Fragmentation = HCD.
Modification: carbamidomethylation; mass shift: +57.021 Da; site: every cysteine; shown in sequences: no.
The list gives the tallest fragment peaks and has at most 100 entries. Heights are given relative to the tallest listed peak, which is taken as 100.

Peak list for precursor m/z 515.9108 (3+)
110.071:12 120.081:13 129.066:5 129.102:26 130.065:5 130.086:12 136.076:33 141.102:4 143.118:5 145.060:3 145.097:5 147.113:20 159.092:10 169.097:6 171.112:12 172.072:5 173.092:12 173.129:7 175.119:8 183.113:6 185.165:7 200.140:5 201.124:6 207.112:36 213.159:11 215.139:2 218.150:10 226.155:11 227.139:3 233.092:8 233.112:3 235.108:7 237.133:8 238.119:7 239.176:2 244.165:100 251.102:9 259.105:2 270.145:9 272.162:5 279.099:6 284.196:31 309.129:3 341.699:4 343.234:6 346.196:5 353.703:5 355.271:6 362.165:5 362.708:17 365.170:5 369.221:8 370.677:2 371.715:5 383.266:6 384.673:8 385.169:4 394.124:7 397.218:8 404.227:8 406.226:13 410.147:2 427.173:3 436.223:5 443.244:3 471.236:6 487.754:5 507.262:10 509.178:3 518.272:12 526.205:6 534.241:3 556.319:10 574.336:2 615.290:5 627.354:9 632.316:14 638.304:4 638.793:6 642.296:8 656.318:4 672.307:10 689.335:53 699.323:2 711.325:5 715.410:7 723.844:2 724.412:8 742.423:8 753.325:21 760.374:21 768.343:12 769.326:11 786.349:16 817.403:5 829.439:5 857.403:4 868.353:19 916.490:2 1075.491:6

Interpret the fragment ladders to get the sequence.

Precursor m/z 515.9108, charge 3+, neutral mass 1544.711 Da.

y-ion ladder, read starting at the C-terminus, from H2O plus a proton (19.018):
y1 147.113: +128.095 = K
y2 218.150: +71.037 = A
y3 404.227: +186.077 = W
y4 518.272: +114.045 = N
y5 632.316: +114.044 = N
y6 689.335: +57.019 = G
y7 760.374: +71.039 = A
y8 817.403: +57.029 = G
y ion 1075.491: +258.088 = a mass that would fit E + E
Remaining mass between the last y ion and MH+: 470.23 = residues left unassigned

With a proton (1.007) as the starting point, the b ladder from the N-terminus reads:
b2 235.108: +234.101 = possibly A + Y, or F + S, or H + P (order not shown)
b4 471.236: +236.128 = possibly H + V (order not shown)
b6 642.296: +171.060 = possibly G + N (order not shown)
b8 786.349: +144.053 = possibly G + S (order not shown)

The complement of y 817.403 lies 87.03 from b 642.296: S

Reading, N- to C-terminus: {234.101}{236.128}{171.060}SGAGNNWAK (unresolved stretches are given as masses).

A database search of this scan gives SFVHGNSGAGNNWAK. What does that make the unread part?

234.101 Da is SF, whose residues add up to 234.100.
236.128 Da is VH, whose residues add up to 236.127.
171.060 Da is GN, whose residues add up to 171.064.
Peptide mass: 1544.712 Da (calculated).

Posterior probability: 99%
Ion assignments: {"147.113": "y1", "218.150": "y2", "404.227": "y3", "518.272": "y4", "632.316": "y5", "689.335": "y6", "760.374": "y7", "817.403": "y8", "1075.491": "y11", "656.318": "y13++", "235.108": "b2", "471.236": "b4", "642.296": "b6", "365.170": "b7++", "786.349": "b8", "129.102": "y1-H2O", "130.086": "y1-NH3", "200.140": "y2-H2O", "201.124": "y2-NH3", "615.290": "y5-NH3", "672.307": "y6-NH3", "711.325": "b7-H2O", "768.343": "b8-H2O", "769.326": "b8-NH3", "384.673": "b8-H2O++", "385.169": "b8-NH3++", "207.112": "a2", "259.105": "internal GNS", "309.129": "internal HGN", "110.071": "immonium H", "120.081": "immonium F", "159.092": "immonium W"}